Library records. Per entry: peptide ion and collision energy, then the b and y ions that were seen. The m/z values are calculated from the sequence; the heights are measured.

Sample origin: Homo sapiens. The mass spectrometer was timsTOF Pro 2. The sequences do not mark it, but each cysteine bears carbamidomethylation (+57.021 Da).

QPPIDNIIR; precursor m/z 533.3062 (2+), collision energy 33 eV
401.287 67 y3
515.330 48 y4
630.357 83 y5
665.325 82 b6
743.441 59 y6
778.409 54 b7
840.494 100 y7

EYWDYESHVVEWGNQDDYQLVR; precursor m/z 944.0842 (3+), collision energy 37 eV
274.187 37 y2
387.271 27 y3
479.193 48 b3
515.330 48 y4
518.757 37 y8(2+)
575.778 54 y9(2+)
594.219 36 b4
604.289 33 y10(2+)
654.780 31 b10(2+)
678.393 27 y5
697.328 100 y11(2+)
757.283 30 b5
761.850 71 y12(2+)
793.420 23 y6
908.447 26 y7
972.964 33 y16(2+)
1036.506 30 y8
1037.485 22 y17(2+)
1110.416 24 b8
1119.016 24 y18(2+)
1150.549 12 y9
1176.530 30 y19(2+)
1207.570 32 y10
1209.485 16 b9
1222.491 32 b19(2+)
1269.570 23 y20(2+)
1308.553 11 b10
1393.650 92 y11
1437.596 36 b11

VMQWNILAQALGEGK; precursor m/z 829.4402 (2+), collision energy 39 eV
359.175 67 b3
390.198 58 y4
503.282 60 y5
545.254 6 b4
574.320 59 y6
659.297 58 b5
702.378 51 y7
772.381 42 b6
773.415 100 y8
885.465 18 b7
886.499 92 y9
956.502 13 b8
999.583 36 y10
1084.561 35 b9
1113.626 69 y11
1155.598 26 b10
1299.706 27 y12
1427.764 44 y13
1454.746 18 b13

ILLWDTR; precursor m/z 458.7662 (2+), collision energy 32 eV
227.175 7 b2
276.167 100 y2
391.194 14 y3
577.273 86 y4
641.366 5 b5
690.357 71 y5
803.441 19 y6

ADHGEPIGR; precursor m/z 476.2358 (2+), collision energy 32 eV
232.140 12 y2
324.130 15 b3
345.224 5 y3
381.152 21 b4
442.277 43 y4
510.194 6 b5
571.320 30 y5
607.247 9 b6
628.341 100 y6
720.331 3 b7
765.400 15 y7
777.353 8 b8
880.427 5 y8

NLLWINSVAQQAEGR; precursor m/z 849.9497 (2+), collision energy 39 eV
228.134 52 b2
341.218 100 b3
361.183 29 y3
527.298 36 b4
560.279 11 y5
640.382 29 b5
688.337 13 y6
754.425 51 b6
759.374 38 y7
841.457 32 b7
858.443 11 y8
945.475 31 y9
1059.518 29 y10
1172.602 14 y11
1267.679 12 b11
1358.681 31 y12